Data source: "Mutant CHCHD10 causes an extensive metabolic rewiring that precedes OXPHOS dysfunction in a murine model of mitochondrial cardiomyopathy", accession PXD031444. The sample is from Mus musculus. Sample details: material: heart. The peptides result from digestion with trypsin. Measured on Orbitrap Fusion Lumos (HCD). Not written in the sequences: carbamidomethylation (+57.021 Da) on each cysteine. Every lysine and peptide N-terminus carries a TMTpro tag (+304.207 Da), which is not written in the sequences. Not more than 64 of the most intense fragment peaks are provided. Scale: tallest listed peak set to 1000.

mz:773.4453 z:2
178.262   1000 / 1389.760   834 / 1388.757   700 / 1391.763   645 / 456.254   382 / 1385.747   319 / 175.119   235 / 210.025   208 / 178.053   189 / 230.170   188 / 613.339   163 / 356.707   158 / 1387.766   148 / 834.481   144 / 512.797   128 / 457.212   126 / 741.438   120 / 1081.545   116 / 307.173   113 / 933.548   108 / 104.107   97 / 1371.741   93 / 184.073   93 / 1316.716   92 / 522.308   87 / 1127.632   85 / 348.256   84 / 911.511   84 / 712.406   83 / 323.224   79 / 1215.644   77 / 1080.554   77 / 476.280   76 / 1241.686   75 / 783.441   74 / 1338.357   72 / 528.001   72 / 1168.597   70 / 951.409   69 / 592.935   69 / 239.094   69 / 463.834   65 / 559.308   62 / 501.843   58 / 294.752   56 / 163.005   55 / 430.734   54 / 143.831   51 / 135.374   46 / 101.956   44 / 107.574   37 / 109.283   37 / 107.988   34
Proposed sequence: GGGHVAQIYAIR
Chance of being right: 0.99
Monoisotopic mass: 1544.8748 Da; Matched intensity: 20%; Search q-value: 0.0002; Taxon: Mus musculus; Residues the ladder does not order: G1-G2, Y9-I11
Assigned peaks: 175.119 -> y1; 522.308 -> y4; 834.481 -> y7; 933.548 -> y8; 1127.632 -> y10; 476.280 -> b3; 613.339 -> b4; 712.406 -> b5; 783.441 -> b6; 911.511 -> b7; 456.254 -> b7(2+); 512.797 -> b8(2+)